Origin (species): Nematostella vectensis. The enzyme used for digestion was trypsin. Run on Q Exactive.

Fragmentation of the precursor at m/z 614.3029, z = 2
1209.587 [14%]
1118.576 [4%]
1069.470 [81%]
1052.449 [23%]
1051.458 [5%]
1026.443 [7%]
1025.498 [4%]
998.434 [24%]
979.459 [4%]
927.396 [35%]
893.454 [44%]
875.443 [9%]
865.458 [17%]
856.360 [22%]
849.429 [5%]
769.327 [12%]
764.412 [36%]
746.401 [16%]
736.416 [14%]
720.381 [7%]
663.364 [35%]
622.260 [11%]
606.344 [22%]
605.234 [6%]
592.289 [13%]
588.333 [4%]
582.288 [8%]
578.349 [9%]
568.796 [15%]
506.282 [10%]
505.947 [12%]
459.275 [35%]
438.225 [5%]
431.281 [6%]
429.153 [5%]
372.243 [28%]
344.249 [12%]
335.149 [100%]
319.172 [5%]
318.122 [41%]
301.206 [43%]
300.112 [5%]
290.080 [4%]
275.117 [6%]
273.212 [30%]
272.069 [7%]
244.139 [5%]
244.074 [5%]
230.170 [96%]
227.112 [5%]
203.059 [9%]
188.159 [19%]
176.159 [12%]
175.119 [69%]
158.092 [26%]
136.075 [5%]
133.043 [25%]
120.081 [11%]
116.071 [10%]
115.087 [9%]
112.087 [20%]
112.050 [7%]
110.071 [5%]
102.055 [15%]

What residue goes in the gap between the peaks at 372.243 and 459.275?
gap=87.032; residue=serine (S); residue mass=87.032

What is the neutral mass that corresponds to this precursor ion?
1226.591 Da, which is the difference m/z − 1.00728 multiplied by 2.

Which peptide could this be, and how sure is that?
#1 (+229.16)-AASFGTEC(+57.02)R (prob. 0.99)

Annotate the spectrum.
102.055 immonium E, 112.087 immonium R-NH3, 120.081 immonium F, 133.043 immonium C(cam), 158.092 y1-NH3+, 175.119 y1+, 230.170 whole tag, 272.069 int EC(+57.02)-H2O, 273.212 a1+, 290.080 int EC(+57.02), 301.206 b1+, 318.122 y2-NH3+, 335.149 y2+, 344.249 a2+, 372.243 b2+, 431.281 a3+, 459.275 b3+, 578.349 a4+, 588.333 b4-H2O+, 605.234 y5-NH3+, 606.344 b4+, 622.260 y5+, 663.364 b5+, 736.416 a6+, 746.401 b6-H2O+, 764.412 b6+, 769.327 y6+, 856.360 y7+, 865.458 a7+, 875.443 b7-H2O+, 893.454 b7+, 927.396 y8+

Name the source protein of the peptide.
Protein phosphatase 1 regulatory subunit 21 (NEMVEDRAFT_v1g165225, A7S1B5), residues 676 to 684.

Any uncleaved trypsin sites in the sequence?
Zero missed sites.

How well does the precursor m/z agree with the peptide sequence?
Calc. m/z 614.3031, error -0.3 ppm.